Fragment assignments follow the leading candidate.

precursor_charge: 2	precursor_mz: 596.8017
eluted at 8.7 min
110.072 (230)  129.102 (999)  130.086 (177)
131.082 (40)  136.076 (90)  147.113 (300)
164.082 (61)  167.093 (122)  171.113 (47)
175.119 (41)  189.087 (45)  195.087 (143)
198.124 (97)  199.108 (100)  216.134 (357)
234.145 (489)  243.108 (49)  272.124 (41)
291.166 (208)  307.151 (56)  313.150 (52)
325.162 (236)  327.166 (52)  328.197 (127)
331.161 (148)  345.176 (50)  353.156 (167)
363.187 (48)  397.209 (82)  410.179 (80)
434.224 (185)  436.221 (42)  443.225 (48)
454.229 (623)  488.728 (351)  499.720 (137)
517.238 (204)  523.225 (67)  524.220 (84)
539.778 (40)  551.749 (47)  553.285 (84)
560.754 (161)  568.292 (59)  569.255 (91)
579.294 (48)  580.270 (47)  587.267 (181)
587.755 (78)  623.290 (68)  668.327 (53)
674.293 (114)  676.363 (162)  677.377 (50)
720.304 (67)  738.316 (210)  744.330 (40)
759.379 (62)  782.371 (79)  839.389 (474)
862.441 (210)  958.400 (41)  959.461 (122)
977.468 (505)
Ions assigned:
- y1-H2O, 129.102
- y1-NH3, 130.086
- y1, 147.113
- b2-H2O, 198.124
- b2-NH3, 199.108
- b2, 216.134
- y2, 234.145
- b3-H2O, 313.150
- b3, 331.161
- y3-H2O, 345.176
- y3, 363.187
- y4, 434.224
- internal K(+114.04)AE, 443.225
- b4, 517.238
- y8²⁺, 553.285
- y5, 676.363
- b5, 759.379
- y6, 862.441
- b7, 959.461
- y7, 977.468
Proposed peptide: SKDWK(+114.04)AESK
Match confidence: secure
Modified residues: a diglycine remnant of ubiquitin on K5
Molecular formula: C51H81N15O18
Error: +0.4 ppm
Bonds covered: 8 of 8
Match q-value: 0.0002
Taxon: Phaffia rhodozyma
Precursor neutral mass: 1191.589 Da
Order taken from the database: none

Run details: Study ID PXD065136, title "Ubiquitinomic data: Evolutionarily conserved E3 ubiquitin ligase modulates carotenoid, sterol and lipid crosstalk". The sample was obtained from Phaffia rhodozyma. Recorded for this sample: strain: CBS 6938; genotype: wild type; material: cells; time: 12 h culture; extract: K-ε-GG ubiquitin remnant peptide enrichment. Cleavage enzyme: trypsin. Acquisition: HCD on Q Exactive HF-X.